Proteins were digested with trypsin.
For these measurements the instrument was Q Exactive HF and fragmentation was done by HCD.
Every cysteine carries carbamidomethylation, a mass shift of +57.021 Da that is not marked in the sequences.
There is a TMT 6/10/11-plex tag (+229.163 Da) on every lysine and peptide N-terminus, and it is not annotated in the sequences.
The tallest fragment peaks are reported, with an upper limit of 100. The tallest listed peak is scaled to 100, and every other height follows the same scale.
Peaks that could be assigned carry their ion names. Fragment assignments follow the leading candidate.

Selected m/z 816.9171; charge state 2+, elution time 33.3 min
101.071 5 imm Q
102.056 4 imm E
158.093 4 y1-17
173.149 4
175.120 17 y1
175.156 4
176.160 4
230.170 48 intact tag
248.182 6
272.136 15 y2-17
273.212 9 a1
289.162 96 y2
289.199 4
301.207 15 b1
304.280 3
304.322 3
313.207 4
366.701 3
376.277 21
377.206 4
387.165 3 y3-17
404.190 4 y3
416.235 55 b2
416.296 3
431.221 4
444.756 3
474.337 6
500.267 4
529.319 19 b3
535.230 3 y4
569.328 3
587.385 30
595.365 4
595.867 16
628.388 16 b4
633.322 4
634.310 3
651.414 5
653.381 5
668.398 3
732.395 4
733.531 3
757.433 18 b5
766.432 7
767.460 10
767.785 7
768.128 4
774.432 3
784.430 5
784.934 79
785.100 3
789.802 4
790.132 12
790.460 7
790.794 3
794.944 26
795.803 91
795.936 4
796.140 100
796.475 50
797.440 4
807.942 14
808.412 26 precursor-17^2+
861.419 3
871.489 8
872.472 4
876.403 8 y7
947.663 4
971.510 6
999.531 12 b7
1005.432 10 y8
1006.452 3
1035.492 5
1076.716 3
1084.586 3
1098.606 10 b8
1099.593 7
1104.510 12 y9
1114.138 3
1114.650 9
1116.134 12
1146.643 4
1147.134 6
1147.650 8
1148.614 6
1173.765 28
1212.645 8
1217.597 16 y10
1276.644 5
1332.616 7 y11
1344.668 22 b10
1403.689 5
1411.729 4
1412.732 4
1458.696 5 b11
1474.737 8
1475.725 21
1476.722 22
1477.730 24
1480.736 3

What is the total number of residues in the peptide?
It has 12 residues.

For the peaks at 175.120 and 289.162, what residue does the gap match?
Gap: 114.042 | Match: asparagine (N) | Residue mass: 114.043

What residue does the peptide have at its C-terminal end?
Arginine, R.

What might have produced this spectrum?
1. ADIVENQVMDNR	99%
Probably mixed in: M(+15.99)QQVESSLQPETLKK (3+), giving y1 376.277, b3 633.322, b4 732.395, y2 733.531, y4 947.663, y5 1076.716, y6 1173.765, b9 1276.644